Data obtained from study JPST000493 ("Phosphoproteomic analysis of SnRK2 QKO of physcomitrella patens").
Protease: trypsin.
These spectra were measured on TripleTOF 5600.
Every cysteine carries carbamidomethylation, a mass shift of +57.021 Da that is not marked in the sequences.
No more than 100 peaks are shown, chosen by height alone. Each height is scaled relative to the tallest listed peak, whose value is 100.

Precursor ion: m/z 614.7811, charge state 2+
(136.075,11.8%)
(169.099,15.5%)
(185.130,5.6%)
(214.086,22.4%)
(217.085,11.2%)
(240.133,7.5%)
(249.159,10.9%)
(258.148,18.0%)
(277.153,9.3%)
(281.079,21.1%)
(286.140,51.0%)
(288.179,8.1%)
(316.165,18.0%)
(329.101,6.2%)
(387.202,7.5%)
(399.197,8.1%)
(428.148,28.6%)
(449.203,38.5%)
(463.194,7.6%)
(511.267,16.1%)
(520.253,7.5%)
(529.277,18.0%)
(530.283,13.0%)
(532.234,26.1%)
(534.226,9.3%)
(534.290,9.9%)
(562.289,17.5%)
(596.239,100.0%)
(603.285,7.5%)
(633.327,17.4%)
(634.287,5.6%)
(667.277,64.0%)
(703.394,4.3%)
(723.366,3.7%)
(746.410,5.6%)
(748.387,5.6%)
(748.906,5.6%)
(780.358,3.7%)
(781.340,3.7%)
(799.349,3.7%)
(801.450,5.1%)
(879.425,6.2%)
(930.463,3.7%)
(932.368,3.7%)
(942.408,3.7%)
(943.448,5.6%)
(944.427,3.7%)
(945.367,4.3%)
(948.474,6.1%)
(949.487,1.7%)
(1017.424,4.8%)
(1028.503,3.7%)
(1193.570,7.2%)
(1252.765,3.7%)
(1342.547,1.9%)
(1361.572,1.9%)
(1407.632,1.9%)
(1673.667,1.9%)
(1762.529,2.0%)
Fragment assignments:
y2 +M(ox)D	281.079
y3 +F	428.148
y5 +PA	596.239
y6 +A	667.277
y7 +I	780.358
b3 +DGL	286.140
b4 +Y	449.203
b5 +I	562.289
b6 +A	633.327
b9 +PAF	948.474
y8-CH4SO	879.425
b9-H2O	930.463
a3	258.148
a5	534.290
internal AP	169.099
internal IA	185.130
internal APA	240.133
internal LY-CO	249.159
internal LY	277.153
internal PAF	316.165
internal APAF	387.202
imm Y	136.075
Best hit: DGLYIAPAFM(ox)D (prob. 0.99)
Modifications: oxidation on M10
Chemical formula: C56H81N11O18S
Precursor error: -0.4 ppm
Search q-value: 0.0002
Neutral mass: 1227.548 Da
Residues the ladder does not order: D1-L3, P7-A8, M10-D11